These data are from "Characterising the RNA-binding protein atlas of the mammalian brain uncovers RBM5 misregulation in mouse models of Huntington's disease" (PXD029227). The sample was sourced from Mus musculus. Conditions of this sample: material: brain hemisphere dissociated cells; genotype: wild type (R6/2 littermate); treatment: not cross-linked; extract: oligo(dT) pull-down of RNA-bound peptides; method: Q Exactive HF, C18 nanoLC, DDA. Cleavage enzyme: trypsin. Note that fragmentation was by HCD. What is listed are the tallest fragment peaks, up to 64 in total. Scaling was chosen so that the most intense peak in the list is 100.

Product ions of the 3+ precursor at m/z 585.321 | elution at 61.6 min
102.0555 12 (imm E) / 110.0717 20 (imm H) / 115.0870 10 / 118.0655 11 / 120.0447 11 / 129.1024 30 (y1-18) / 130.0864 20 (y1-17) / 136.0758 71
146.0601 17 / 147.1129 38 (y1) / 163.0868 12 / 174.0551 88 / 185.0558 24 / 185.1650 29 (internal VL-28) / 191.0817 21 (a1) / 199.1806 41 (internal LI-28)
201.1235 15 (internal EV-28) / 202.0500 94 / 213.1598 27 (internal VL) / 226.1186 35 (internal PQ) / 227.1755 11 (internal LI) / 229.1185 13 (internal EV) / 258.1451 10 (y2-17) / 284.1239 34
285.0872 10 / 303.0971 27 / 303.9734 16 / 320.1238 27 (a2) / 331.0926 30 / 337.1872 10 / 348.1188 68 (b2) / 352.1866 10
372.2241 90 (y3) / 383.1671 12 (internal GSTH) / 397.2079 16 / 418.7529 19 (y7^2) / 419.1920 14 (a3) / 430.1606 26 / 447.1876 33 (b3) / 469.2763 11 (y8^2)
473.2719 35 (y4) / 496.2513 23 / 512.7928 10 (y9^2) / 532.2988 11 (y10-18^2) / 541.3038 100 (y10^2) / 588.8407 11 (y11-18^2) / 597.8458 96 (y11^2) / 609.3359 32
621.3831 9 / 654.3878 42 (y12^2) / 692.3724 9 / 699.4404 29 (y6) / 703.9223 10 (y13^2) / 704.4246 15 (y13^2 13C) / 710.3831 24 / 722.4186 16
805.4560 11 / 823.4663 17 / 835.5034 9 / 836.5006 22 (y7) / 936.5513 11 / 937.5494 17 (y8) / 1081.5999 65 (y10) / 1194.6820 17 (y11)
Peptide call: W(+31.99)EVLIGSTHILTPQK - highly likely, 90%
Elemental formula: C80H128N20O24
Calculated mass: 1752.9410 Da
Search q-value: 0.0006
Source protein: Syntaxin-binding protein 1 (Stxbp1, O08599)
Residues: 563-577
Protein's organism: Mus musculus
Neutral mass: 1752.941 Da
Order not fixed by the main ion series: W1-E2, P13-Q14